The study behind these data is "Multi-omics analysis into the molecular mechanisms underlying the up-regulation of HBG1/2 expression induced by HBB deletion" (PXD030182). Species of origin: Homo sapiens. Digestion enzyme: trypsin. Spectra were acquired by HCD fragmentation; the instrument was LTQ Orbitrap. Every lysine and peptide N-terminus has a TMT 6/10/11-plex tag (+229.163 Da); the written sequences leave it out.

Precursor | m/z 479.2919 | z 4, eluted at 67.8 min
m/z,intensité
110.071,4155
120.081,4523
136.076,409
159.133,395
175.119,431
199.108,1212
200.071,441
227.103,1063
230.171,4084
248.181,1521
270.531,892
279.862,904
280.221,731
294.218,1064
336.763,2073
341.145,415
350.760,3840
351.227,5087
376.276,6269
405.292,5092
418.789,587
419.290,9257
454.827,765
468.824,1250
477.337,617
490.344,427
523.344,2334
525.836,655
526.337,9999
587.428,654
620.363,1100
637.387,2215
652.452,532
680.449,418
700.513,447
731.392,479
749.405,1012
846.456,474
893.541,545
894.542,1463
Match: KLHVDPENFK, almost certain
Theoretical neutral mass: 1913.1343 Da | Share of listed intensity explained: 77% | Observed mass: 1913.138 Da | Residues the ladder does not order: P6-E7
Labelled peaks:
| m/z | ion |
|---|---|
| 110.071 | imm(H) |
| 120.081 | imm(F) |
| 199.108 | internal-PE-CO |
| 227.103 | internal-PE |
| 230.171 | whole tag |
| 279.862 | b3³⁺ |
| 294.218 | b1²⁺ |
| 341.145 | internal-PEN |
| 350.760 | b2²⁺ |
| 351.227 | b5³⁺ |
| 376.276 | y1 |
| 419.290 | b3²⁺ |
| 468.824 | b4²⁺ |
| 523.344 | y2 |
| 526.337 | b5²⁺ |
| 587.428 | b1 |
| 620.363 | y3-NH3 |
| 637.387 | y3 |
| 700.513 | b2 |
| 749.405 | y4-NH3 |
| 846.456 | y5-NH3 |